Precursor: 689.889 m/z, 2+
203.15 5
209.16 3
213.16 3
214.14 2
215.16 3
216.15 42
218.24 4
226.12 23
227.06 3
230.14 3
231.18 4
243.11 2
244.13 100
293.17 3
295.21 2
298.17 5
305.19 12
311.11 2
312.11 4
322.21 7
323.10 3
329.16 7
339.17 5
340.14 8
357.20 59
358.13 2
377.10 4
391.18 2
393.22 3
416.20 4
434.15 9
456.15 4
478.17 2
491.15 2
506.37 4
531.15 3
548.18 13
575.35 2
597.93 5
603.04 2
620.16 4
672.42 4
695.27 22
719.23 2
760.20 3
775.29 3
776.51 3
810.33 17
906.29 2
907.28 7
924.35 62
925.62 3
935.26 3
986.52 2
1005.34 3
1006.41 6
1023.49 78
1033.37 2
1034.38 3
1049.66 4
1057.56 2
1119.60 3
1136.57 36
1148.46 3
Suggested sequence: LAHAILDQQLEK
ID confidence: highly likely, 90%
Could also be: none found
Explained intensity: 5%; Backbone bonds with an ion: 3 of 11; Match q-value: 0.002; Source protein: Uncharacterized RNA pseudouridine synthase YhcT (yhcT, P54604); Precursor neutral mass: 1377.763 Da
Peak labels: [(986.52, "y8"), (1057.56, "y9"), (322.21, "b3"), (393.22, "b4"), (506.37, "b5"), (305.19, "b3-NH3")]

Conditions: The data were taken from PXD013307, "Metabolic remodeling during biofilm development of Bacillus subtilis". Species sampled: Bacillus subtilis subsp. subtilis NCIB 3610 = ATCC 6051 = DSM 10. Experimental condition: strain: NCIB 3610; material: pellicle biofilm cells; time: 28 h. Peptides were generated by digestion with trypsin. The experiment used HCD for fragmentation. Low-resolution MS/MS; allow 0.5 m/z on fragment masses.